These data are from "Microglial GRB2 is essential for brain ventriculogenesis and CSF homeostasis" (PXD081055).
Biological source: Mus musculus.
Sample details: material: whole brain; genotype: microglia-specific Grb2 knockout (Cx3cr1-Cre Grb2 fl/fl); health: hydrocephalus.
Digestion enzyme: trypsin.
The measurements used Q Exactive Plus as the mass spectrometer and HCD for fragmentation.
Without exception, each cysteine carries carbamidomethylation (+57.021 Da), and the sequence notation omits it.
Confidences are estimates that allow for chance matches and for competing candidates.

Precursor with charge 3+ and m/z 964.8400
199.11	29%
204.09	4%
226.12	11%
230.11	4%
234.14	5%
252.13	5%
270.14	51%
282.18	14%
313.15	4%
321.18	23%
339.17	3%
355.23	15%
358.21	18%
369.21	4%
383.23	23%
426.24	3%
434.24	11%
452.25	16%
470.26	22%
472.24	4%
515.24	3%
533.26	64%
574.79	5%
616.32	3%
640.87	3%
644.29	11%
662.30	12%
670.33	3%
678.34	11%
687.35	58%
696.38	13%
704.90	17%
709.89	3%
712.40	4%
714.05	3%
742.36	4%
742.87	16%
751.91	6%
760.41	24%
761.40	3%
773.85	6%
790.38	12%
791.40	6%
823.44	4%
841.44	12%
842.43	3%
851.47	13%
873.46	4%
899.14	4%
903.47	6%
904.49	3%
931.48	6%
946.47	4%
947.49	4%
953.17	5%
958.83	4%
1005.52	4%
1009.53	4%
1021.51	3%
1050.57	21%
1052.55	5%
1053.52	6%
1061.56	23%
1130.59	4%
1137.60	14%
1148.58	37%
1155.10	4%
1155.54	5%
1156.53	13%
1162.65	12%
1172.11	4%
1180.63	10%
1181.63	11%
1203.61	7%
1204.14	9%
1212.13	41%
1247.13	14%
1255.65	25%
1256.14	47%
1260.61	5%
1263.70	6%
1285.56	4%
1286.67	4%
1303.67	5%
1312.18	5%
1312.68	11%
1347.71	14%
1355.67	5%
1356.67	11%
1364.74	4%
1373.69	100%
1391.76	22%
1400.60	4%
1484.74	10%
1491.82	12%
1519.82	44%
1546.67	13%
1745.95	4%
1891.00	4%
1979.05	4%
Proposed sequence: TPALSPQRPLTTQQPQSGTLKEPDSSK - very strong
Elemental formula: C123H206N36O44 | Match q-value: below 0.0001 | From protein: Synapsin-2 (Syn2, Q64332) | Residues: 422-448 | Protein's organism: Mus musculus | Order taken from the database: T1-P2, P6-R8, P9-T11, P15-Q16, G18-T19, P23-D24, S26-K27
Labelled peaks: 199.11 (b_2+); 226.12 (internal-PQ); 230.11 (internal-TQ); 234.14 (y_2+); 252.13 (b_3-H2O+); 270.14 (b_3+); 282.18 (internal-PAL); 313.15 (internal-SPQ); 321.18 (y_3+); 355.23 (a_4+); 369.21 (internal-PALS); 383.23 (b_4+); 426.24 (b_8++); 452.25 (y_8++); 470.26 (b_5+); 515.24 (y_5-H2O+); 533.26 (y_5+); 574.79 (y_11++); 644.29 (y_6-H2O+); 662.30 (y_6+); 678.34 (b_7-NH3+); 687.35 (y_13++); 696.38 (b_13++); 742.36 (y_14-H2O++); 742.87 (y_14-NH3++); 751.91 (b_14-NH3++); 760.41 (b_14++); 790.38 (y_7+); 851.47 (b_8+); 903.47 (y_8+); 958.83 (parent-H2O+++); 1021.51 (y_19++); 1061.56 (y_10+); 1148.58 (y_11+); 1162.65 (b_11+); 1172.11 (b_22-NH3++); 1180.63 (b_22++); 1203.61 (y_22-NH3++); 1212.13 (y_22++); 1247.13 (y_23-NH3++); 1255.65 (y_23++); 1263.70 (b_12+); 1286.67 (b_24++); 1303.67 (y_24-NH3++); 1312.18 (y_24++); 1312.68 (y_24++ M+1); 1347.71 (y_25++); 1355.67 (y_13-H2O+); 1356.67 (y_13-NH3+); 1373.69 (y_13+); 1391.76 (b_13+); 1484.74 (y_14-NH3+); 1491.82 (a_14+); 1519.82 (b_14+)